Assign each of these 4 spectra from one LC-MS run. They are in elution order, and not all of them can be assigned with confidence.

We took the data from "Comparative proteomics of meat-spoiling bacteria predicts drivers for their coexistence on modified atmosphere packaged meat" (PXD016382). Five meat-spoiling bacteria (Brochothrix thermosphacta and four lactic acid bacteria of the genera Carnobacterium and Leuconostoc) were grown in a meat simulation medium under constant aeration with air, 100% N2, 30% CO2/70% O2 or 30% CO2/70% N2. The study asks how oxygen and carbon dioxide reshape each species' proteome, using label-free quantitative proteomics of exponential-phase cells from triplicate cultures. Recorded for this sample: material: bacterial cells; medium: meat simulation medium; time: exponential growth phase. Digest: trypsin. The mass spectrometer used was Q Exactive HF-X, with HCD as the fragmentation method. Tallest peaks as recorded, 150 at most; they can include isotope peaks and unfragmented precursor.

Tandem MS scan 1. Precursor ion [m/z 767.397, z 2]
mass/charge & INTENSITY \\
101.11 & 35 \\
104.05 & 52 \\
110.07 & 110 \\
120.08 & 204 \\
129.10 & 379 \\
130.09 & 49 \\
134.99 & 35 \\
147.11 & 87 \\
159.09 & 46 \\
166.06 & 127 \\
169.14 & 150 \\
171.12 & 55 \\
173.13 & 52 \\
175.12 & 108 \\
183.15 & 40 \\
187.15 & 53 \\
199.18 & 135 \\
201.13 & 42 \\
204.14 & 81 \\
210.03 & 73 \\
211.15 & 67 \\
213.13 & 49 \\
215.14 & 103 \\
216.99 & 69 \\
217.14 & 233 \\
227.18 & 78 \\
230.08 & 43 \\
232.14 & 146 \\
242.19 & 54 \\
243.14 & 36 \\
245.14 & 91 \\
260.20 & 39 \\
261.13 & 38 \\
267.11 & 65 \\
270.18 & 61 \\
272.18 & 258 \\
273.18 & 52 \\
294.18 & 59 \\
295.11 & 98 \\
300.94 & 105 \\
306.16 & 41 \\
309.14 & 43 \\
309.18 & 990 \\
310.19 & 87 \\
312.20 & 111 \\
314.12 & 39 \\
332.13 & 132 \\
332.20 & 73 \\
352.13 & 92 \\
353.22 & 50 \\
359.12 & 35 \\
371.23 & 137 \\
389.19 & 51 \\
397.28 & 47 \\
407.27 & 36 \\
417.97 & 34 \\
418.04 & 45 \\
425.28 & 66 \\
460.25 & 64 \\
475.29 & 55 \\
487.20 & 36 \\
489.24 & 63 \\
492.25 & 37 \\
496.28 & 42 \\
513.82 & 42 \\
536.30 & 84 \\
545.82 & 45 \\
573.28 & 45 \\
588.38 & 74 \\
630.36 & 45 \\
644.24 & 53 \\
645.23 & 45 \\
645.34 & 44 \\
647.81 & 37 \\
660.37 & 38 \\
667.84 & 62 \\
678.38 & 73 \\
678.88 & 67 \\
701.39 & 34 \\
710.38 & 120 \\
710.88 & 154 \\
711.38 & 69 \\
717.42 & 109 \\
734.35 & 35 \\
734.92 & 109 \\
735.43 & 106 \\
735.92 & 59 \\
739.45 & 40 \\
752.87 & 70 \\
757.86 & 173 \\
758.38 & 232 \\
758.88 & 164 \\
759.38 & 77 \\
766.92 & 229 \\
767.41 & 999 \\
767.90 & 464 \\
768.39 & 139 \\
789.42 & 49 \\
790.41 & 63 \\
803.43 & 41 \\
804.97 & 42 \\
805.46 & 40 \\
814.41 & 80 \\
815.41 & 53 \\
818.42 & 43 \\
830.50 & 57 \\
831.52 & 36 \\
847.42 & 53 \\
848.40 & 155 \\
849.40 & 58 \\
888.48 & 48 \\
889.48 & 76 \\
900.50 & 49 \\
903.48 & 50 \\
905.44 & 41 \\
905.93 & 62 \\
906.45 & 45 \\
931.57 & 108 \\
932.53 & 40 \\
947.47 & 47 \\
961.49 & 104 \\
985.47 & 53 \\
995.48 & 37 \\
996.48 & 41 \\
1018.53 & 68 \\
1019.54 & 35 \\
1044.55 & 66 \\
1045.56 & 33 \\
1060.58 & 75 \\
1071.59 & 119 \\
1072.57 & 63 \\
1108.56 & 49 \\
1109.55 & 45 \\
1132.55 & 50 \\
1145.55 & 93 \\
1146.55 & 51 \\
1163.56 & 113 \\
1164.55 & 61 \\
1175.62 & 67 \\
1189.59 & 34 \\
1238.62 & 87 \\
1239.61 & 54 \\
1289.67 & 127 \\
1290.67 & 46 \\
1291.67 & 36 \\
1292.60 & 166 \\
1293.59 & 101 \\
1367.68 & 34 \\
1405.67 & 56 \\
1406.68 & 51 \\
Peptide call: KLEW[+15.9949]INNQWMR
Estimated confidence: 0.40
Identified fragments:
  101.11 a1
  104.05 Imm-M
  159.09 Imm-W
  175.12 y1
  242.19 b2
  306.16 y2
  353.22 b3-H2O
  371.23 b3
  492.25 y3
  734.35 y5
  848.40 y6
  849.40 y6+i
  961.49 y7
  1163.56 y8
  1292.60 y9

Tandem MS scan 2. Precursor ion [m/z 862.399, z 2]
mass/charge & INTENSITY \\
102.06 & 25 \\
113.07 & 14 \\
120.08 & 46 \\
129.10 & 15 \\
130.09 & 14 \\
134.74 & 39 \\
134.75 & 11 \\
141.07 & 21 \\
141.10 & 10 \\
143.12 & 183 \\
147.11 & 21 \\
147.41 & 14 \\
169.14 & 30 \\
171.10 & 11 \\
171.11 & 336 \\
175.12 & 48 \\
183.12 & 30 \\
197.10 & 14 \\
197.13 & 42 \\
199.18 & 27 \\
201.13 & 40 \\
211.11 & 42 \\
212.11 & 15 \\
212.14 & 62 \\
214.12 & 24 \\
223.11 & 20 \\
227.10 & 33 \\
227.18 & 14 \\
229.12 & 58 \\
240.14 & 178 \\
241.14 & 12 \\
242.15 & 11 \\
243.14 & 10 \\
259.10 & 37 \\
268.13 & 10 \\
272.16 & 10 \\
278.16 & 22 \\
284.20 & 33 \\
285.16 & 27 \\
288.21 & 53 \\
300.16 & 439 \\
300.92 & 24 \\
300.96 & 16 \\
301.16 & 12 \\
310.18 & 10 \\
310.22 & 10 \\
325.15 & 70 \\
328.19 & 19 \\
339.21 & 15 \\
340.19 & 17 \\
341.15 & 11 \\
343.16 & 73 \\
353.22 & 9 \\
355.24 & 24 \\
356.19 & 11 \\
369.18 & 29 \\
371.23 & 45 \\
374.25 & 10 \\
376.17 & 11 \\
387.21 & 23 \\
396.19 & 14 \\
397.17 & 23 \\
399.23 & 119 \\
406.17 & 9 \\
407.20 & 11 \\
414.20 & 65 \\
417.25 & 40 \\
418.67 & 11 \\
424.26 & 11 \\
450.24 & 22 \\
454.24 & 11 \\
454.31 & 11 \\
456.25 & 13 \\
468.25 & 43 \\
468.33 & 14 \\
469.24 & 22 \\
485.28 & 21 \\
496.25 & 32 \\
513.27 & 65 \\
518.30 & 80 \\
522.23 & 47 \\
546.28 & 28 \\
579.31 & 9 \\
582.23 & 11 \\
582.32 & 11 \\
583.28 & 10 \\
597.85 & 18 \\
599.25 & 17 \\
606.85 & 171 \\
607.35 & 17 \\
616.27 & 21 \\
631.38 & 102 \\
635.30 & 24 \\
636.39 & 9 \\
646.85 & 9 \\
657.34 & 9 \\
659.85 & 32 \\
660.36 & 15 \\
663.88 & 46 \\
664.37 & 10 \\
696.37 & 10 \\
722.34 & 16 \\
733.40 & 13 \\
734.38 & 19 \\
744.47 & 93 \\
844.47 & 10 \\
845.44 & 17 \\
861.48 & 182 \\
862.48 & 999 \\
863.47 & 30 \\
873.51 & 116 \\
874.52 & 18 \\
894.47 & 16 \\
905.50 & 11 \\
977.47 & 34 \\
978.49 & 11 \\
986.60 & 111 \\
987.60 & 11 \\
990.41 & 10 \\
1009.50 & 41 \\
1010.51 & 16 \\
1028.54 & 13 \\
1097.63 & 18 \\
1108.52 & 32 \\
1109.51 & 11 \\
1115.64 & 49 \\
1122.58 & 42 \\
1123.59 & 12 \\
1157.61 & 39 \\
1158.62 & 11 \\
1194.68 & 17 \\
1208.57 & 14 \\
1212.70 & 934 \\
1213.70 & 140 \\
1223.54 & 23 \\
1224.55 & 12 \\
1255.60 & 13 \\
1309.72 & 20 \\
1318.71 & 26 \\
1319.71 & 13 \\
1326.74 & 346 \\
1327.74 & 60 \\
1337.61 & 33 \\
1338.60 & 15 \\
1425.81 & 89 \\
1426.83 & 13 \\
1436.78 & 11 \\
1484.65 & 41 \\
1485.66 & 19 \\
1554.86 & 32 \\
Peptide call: [+26.0157]-VNFNDMNEVIDEMK
Estimated confidence: 0.35
Identified fragments:
  102.06 Imm-E
  120.08 Imm-F
  129.10 y1-H2O
  130.09 y1-NH3
  147.11 y1
  212.14 a2
  223.11 b2-NH3
  240.14 b2
  241.14 b2+i
  278.16 y2
  387.21 b3
  407.20 y3
  522.23 y4
  599.25 b5-NH3
  616.27 b5
  734.38 y6
  977.47 y8
  990.41 b8
  1108.52 y9
  1223.54 y10
  1224.55 y10+i
  1484.65 y12
  1485.66 y12+i

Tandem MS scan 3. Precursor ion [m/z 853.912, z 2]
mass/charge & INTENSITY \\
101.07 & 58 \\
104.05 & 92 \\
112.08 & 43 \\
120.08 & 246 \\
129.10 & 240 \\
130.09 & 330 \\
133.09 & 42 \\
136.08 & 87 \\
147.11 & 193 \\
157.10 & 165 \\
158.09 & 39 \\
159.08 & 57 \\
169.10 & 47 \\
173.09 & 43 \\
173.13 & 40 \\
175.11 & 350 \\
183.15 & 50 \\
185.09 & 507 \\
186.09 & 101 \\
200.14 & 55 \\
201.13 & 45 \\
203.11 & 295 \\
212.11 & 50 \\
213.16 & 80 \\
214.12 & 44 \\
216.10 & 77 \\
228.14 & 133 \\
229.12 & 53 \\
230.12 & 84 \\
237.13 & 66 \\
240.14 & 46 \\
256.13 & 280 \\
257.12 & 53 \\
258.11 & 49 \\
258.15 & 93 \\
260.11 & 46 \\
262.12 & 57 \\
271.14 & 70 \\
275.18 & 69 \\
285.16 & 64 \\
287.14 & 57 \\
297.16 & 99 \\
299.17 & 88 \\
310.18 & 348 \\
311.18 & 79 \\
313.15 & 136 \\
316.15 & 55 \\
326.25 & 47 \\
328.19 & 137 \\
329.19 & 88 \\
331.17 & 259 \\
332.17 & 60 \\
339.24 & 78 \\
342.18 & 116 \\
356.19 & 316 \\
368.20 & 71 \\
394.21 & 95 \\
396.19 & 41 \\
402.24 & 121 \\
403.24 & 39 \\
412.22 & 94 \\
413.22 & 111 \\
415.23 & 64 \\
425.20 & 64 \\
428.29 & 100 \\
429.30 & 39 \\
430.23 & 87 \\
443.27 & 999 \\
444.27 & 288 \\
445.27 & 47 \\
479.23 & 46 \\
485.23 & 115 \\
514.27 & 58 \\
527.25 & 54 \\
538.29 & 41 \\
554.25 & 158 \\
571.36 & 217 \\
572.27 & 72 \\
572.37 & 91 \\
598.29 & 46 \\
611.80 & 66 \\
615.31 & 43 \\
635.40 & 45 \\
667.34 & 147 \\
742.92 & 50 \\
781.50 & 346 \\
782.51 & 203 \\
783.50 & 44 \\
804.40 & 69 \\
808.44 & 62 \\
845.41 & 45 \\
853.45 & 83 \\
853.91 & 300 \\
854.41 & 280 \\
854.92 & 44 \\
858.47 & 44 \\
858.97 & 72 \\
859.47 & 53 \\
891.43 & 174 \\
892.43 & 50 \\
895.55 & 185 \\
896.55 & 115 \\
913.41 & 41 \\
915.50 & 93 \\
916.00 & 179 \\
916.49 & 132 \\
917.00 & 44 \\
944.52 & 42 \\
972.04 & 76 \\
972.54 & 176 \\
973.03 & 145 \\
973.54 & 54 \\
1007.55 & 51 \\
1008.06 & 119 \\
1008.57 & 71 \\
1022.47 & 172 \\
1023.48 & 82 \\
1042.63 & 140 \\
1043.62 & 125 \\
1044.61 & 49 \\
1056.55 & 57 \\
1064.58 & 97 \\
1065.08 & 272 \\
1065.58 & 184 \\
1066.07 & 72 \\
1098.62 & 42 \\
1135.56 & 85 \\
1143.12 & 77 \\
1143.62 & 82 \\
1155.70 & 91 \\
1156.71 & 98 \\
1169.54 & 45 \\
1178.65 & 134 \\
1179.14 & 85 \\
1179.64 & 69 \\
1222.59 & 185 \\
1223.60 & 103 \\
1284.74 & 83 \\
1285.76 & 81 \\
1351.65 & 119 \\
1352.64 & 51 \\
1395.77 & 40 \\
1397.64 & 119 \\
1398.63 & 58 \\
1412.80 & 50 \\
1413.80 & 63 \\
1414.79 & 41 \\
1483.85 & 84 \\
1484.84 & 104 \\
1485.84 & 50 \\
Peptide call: [+27.9949]-LDVESLMSHELDYK
Estimated confidence: 0.85
Modifications: formylation on the N-terminus; Share of listed intensity explained: 27%; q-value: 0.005; Stretches of unproven order: L1-D2
Identified fragments:
  104.05 Imm-M
  129.10 y1-H2O
  130.09 y1-NH3
  136.08 Imm-Y
  147.11 y1
  229.12 a2
  257.12 b2
  310.18 y2
  316.15 internal-VES
  328.19 a3
  332.17 internal-SLM
  356.19 b3
  425.20 y3
  485.23 b4
  538.29 y4
  554.25 b5-H2O
  572.27 b5
  611.80 y10²⁺
  667.34 y5
  804.40 y6
  845.41 precursor-NH3²⁺
  853.91 precursor²⁺
  854.41 precursor²⁺+i
  854.92 precursor²⁺+2i
  891.43 y7
  892.43 y7+i
  1022.47 y8
  1023.48 y8+i
  1135.56 y9
  1169.54 b10
  1222.59 y10
  1223.60 y10+i
  1351.65 y11
  1352.64 y11+i
  1397.64 b12

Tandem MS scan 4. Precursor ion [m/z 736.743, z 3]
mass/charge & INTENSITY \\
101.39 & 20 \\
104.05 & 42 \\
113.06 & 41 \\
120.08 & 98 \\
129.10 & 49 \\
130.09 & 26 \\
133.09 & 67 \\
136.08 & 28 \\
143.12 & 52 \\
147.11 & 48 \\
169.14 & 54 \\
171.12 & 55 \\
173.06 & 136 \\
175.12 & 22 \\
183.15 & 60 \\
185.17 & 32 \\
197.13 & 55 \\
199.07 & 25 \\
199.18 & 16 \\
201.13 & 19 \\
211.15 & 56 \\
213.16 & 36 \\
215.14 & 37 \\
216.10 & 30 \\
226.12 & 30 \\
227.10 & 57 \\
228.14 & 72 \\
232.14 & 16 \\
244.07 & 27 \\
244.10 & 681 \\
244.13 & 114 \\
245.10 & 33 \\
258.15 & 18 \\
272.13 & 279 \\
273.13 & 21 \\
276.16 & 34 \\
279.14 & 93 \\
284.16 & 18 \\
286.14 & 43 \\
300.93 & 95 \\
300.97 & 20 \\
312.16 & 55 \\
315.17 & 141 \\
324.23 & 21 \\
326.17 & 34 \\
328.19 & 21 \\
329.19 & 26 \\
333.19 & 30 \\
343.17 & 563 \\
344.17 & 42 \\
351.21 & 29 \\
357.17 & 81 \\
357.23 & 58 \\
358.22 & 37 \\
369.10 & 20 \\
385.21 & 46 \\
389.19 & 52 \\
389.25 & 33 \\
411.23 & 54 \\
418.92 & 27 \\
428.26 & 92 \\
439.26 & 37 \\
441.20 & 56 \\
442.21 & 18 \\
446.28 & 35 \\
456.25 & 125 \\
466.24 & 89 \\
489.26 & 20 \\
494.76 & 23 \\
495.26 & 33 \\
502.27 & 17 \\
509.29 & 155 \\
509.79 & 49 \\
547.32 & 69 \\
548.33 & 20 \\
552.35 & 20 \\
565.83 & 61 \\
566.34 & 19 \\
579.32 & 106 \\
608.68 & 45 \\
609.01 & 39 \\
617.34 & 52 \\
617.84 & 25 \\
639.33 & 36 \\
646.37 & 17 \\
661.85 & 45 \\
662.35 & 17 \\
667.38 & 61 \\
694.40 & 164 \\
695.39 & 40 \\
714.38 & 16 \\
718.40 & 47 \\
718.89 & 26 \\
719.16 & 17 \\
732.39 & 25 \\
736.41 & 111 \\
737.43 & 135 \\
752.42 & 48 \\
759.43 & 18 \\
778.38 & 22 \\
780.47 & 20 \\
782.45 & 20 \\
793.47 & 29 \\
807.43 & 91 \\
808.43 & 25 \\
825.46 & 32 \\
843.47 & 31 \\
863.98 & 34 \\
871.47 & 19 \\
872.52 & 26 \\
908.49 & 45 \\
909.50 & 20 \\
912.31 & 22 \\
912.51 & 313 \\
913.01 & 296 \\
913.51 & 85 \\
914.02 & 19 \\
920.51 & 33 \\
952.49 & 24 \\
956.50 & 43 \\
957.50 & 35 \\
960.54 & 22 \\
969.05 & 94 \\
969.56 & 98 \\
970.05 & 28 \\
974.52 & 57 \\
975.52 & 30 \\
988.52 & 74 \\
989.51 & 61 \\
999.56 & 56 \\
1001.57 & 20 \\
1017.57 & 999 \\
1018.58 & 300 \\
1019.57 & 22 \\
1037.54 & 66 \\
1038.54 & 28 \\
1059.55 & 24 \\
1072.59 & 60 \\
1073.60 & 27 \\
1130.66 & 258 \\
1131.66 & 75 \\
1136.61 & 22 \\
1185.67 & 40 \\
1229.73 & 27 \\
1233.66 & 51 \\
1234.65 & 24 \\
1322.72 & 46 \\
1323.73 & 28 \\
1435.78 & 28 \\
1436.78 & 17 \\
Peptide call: N[+0.9840]GVLPYQLHLAELEQIIEK
Estimated confidence: 0.95
Modifications: deamidation on N1; Share of listed intensity explained: 22%; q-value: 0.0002; Stretches of unproven order: N1-G2, E14-I16
Identified fragments:
  129.10 y1-H2O
  130.09 y1-NH3
  136.08 Imm-Y
  147.11 y1
  173.06 b2
  244.13 a3
  258.15 y2-H2O
  272.13 b3
  273.13 b3+i
  276.16 y2
  385.21 b4
  389.25 y3
  428.26 y7-NH3²⁺
  646.37 y16³⁺
  718.40 y12²⁺
  759.43 y6
  782.45 y13²⁺
  863.98 y14²⁺
  872.52 y7
  912.51 y15²⁺
  913.01 y15²⁺+i
  913.51 y15²⁺+2i
  960.54 y16-NH3²⁺
  969.05 y16²⁺
  969.56 y16²⁺+i
  1001.57 y8
  1072.59 y9
  1073.60 y9+i
  1136.61 b10
  1185.67 y10
  1322.72 y11
  1323.73 y11+i